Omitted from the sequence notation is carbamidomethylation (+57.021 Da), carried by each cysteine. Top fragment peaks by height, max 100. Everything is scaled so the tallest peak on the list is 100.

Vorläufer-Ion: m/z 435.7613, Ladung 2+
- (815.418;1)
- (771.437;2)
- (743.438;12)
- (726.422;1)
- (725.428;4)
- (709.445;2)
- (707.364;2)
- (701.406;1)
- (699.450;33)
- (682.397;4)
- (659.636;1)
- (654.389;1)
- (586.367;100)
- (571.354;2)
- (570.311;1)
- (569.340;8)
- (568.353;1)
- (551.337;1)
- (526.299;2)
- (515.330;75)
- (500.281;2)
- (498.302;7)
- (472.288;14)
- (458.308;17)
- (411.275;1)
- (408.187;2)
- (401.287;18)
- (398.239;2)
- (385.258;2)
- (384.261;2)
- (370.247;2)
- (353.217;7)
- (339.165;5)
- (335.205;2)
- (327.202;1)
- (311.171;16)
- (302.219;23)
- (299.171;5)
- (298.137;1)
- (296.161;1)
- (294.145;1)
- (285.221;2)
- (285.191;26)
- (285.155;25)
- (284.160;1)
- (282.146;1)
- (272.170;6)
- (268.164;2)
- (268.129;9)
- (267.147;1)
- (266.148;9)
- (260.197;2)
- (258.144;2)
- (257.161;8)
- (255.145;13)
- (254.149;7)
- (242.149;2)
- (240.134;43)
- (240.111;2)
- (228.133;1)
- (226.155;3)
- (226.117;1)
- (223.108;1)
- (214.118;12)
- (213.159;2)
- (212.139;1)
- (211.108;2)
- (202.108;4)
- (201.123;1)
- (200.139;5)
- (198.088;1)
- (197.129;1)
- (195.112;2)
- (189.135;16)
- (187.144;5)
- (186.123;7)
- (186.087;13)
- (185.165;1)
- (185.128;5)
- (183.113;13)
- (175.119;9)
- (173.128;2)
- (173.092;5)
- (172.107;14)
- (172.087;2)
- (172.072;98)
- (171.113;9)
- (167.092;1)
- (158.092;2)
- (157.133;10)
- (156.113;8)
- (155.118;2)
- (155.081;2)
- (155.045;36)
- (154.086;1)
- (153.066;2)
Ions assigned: 586.367 (y(5)), 172.072 (b(2)), 515.330 (y(4)), 155.045 (b(2)-NH3), 699.450 (y(6)), 285.191 (y(2)-NH3), 285.155 (b(3)), 302.219 (y(2)), 401.287 (y(3)), 189.135 (y(1)), 172.107 (y(1)-NH3), 186.087 (int. AN), 214.118 (int. NV), 157.133 (int. LA-CO), 268.129 (b(3)-NH3), 257.161 (a(3)), 569.340 (y(5)-NH3), 186.123 (int. NV-CO), 498.302 (y(4)-NH3), 299.171 (int. NLA), 185.128 (int. LA), 200.139 (int. NL-CO), 339.165 (b(4)-NH3), 158.092 (int. AN-CO), 398.239 (int. LANV), 384.261 (y(3)-NH3), 213.159 (int. VI), 185.165 (int. VI-CO), 267.147 (b(3)-H2O), 228.133 (int. NL), 327.202 (int. NVI)
Proposed sequence: GNLANVIR[Methyl]
Match probability: 0.90
Also possible: none
Modifications: methylation on R8; Bonds covered: 6 of 7; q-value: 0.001; Residues the ladder does not order: G1-N2

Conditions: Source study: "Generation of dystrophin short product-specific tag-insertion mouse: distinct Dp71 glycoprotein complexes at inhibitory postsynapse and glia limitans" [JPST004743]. Taxonomy: Mus musculus. Anti-HA immunoprecipitation of Dp71 complexes from adult mouse brain tissue; LC-MS/MS on a Q Exactive. Peptides were generated by digestion with trypsin. For these measurements the instrument was Q Exactive and fragmentation was done by HCD.